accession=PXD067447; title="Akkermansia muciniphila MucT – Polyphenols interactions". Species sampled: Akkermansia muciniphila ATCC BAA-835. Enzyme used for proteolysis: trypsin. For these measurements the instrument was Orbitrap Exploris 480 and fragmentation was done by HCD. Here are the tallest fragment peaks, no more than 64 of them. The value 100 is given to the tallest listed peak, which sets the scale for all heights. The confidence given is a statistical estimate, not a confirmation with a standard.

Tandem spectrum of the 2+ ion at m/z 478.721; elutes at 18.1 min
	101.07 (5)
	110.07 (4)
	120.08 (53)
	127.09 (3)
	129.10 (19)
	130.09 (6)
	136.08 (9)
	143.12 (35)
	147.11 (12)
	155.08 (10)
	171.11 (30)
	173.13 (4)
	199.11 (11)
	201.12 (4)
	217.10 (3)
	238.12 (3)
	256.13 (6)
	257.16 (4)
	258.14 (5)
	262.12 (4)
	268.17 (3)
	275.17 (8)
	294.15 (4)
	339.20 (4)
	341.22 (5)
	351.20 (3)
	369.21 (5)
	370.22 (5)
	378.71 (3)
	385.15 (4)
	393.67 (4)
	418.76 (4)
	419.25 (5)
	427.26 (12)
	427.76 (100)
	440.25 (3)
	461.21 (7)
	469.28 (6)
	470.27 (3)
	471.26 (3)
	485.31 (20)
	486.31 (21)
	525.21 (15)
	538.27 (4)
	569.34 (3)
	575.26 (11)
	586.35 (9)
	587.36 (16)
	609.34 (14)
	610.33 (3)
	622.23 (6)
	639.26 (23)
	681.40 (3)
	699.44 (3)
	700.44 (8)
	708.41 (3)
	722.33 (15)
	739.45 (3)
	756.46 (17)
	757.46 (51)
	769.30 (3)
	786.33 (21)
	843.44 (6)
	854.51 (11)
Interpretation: GLFNGC(+71.04)M(+15.99)K [0.75]
Neutral mass: 955.427 Da
Peak assignments:
	101.07 (5) "?"
	110.07 (4) "?"
	120.08 (53) "imm(F)"
	127.09 (3) "?"
	129.10 (19) "y1-18"
	130.09 (6) "y1-17"
	136.08 (9) "?"
	143.12 (35) "a2"
	147.11 (12) "y1"
	155.08 (10) "?"
	171.11 (30) "b2"
	173.13 (4) "?"
	199.11 (11) "?"
	201.12 (4) "?"
	217.10 (3) "?"
	238.12 (3) "?"
	256.13 (6) "?"
	257.16 (4) "?"
	258.14 (5) "?"
	262.12 (4) "?"
	268.17 (3) "?"
	275.17 (8) "?"
	294.15 (4) "y2"
	339.20 (4) "?"
	341.22 (5) "?"
	351.20 (3) "?"
	369.21 (5) "?"
	370.22 (5) "?"
	378.71 (3) "?"
	385.15 (4) "y6-17(2+)"
	393.67 (4) "y6(2+)"
	418.76 (4) "?"
	419.25 (5) "?"
	427.26 (12) "?"
	427.76 (100) "?"
	440.25 (3) "?"
	461.21 (7) "y4-64"
	469.28 (6) "?"
	470.27 (3) "?"
	471.26 (3) "?"
	485.31 (20) "?"
	486.31 (21) "?"
	525.21 (15) "y4"
	538.27 (4) "?"
	569.34 (3) "?"
	575.26 (11) "y5-64"
	586.35 (9) "?"
	587.36 (16) "?"
	609.34 (14) "?"
	610.33 (3) "?"
	622.23 (6) "y5-17"
	639.26 (23) "y5"
	681.40 (3) "?"
	699.44 (3) "?"
	700.44 (8) "?"
	708.41 (3) "?"
	722.33 (15) "y6-64"
	739.45 (3) "?"
	756.46 (17) "?"
	757.46 (51) "?"
	769.30 (3) "y6-17"
	786.33 (21) "y6"
	843.44 (6) "?"
	854.51 (11) "?"